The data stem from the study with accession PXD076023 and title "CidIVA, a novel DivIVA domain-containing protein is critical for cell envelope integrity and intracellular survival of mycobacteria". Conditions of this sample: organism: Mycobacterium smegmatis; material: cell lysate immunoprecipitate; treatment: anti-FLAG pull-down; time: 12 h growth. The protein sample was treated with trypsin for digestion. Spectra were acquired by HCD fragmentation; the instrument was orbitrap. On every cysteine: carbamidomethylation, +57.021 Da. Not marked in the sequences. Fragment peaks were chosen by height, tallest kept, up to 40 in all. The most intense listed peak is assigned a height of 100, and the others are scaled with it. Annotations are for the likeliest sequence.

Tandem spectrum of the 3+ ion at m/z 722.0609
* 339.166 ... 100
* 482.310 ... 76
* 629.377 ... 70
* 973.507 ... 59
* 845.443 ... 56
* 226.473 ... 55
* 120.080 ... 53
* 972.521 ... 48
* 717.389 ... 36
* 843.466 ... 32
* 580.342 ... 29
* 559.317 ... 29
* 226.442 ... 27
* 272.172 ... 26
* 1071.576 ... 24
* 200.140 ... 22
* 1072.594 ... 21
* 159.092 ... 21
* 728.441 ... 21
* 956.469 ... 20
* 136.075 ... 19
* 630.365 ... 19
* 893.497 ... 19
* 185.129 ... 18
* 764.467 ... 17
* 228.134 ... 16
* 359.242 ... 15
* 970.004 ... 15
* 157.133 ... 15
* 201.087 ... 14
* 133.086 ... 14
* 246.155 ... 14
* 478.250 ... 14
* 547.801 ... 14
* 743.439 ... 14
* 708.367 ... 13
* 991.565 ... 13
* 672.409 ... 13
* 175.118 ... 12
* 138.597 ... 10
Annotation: y_1 +R = 175.12, y_2 +P = 272.17, y_4 +PL = 482.31, y_5 +F = 629.38, y_6 +V = 728.44, y_7 +D = 843.47, y_8 +E = 972.52, y_9 +V = 1071.58, b_2 +IA = 185.13, b_7 = 580.34, b_9 +LA = 764.47, b_10 +E = 893.50, y_8-NH3²⁺ = 478.25, a_2 = 157.13, internal AE = 201.09, immonium F = 120.08
Suggested sequence: IAAGGPILAEEAVEDVFPLPR
Probability correct: 0.99
Elemental formula: C99H158N24O30
Calculated monoisotopic mass: 2163.1576 Da
Precursor error: +1.5 ppm
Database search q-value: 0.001
Measured neutral mass: 2163.161 Da
Residues whose order the peaks leave open: I1-A2, A3-I7, L8-A9, E11-A12, P18-L19